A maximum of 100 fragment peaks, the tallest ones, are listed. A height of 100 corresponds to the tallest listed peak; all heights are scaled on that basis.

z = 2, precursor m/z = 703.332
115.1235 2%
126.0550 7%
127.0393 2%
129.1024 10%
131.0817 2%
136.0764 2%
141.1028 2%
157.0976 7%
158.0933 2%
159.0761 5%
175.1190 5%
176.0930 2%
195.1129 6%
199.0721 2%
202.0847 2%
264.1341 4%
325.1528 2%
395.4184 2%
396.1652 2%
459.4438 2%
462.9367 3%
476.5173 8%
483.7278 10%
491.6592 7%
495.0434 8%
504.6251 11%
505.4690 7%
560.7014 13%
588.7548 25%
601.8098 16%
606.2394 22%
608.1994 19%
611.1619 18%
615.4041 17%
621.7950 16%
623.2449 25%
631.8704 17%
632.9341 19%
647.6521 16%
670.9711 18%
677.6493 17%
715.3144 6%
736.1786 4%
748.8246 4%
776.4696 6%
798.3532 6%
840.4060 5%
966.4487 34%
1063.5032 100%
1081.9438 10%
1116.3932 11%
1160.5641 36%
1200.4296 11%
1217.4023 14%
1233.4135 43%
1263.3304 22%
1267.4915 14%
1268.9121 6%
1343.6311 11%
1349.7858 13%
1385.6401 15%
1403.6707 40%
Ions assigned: [(175.1190, "y1 +R"), (798.3532, "y8"), (966.4487, "y10 +PA"), (483.7278, "y10 2+"), (1063.5032, "y11 +P"), (1160.5641, "y12 +P"), (159.0761, "b2 +SA"), (158.0933, "y1-NH3"), (325.1528, "b4-H2O"), (131.0817, "a2")]
Likeliest peptide: SASPPPATSSSSSSR - 0.90
Modifications: none
Theoretical neutral mass: 1404.6481 Da
Cleavages seen: 6 of 14
Taxon: Homo sapiens

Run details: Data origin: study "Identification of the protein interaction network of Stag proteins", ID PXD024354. The sample derives from Homo sapiens. Enzymatic digestion was performed using trypsin. Acquisition instrument: Q Exactive. Fragments with a clear isotope pattern were recalculated as singly charged ions.